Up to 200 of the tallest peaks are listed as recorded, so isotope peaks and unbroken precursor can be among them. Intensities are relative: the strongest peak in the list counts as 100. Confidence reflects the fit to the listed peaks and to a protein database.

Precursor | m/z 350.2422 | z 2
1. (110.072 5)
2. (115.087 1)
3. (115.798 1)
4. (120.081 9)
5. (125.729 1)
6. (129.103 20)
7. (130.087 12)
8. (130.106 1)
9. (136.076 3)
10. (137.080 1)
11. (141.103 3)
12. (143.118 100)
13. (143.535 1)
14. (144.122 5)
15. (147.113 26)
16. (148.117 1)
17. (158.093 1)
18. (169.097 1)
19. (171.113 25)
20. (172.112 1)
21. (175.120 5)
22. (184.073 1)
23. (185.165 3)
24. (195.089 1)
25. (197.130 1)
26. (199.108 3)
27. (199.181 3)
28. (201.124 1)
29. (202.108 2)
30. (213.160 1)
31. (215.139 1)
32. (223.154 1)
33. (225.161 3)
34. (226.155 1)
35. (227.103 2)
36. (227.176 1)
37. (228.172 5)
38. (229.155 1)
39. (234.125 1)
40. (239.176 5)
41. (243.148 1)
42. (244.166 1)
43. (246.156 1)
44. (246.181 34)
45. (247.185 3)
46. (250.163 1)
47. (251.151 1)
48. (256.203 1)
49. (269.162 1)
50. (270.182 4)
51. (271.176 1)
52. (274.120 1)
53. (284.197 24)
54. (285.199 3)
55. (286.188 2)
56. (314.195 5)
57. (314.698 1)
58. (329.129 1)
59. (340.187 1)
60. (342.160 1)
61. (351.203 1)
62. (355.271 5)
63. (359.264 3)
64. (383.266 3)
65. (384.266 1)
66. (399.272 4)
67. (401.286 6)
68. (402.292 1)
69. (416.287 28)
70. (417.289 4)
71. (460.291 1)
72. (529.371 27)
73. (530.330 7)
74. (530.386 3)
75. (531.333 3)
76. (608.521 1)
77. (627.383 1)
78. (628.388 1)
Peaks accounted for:
y1-H2O: 129.103
y1-NH3: 130.087
y1-H2O isotope: 130.106
a2: 143.118
a2 isotope: 144.122
y1: 147.113
y1 isotope: 148.117
b2: 171.113
internal-IV-CO: 185.165
internal-LL-CO: 199.181
internal-IV: 213.160
internal-LL: 227.176
y2-H2O: 228.172
y2-NH3: 229.155
y2: 246.181
y2 isotope: 247.185
a3: 256.203
internal-GIV: 270.182
b3: 284.197
b3 isotope: 285.199
y3: 359.264
internal-LGIV: 383.266
internal-LGIV isotope: 384.266
y4: 416.287
y4 isotope: 417.289
y5: 529.371
Call: GLLGIVK
Certainty: confident
Theoretical neutral mass: 698.4691 Da
Share of listed intensity explained: 77%
Bonds covered: 5 of 6
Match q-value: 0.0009
Protein: Transcription elongation factor spt5 (trf-3, Q7S3C4)
Location: 776-782
Species: Neurospora crassa

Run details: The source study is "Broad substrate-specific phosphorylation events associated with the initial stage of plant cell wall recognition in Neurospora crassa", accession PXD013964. Organism(s): Neurospora crassa. Digestion was done with trypsin. Instrument: Q Exactive.